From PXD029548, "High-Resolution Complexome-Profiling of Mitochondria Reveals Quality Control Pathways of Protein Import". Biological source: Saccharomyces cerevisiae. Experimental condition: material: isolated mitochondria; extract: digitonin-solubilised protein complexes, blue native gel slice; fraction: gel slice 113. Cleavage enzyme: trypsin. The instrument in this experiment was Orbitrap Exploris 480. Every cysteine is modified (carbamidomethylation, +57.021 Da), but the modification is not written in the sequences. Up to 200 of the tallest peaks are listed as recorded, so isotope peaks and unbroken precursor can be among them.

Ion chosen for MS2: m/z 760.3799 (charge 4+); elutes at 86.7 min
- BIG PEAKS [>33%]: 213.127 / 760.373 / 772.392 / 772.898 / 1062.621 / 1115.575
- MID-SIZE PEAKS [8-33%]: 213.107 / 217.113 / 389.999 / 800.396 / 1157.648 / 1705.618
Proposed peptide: LGPLQGSM[+15.9949]PPELVCPPYAPGETKEDIAR (possible, 60%)
Interpreted peaks: 772.392 -> y14^2; 772.898 -> y14^2+i; 800.396 -> b8; 1115.575 -> y10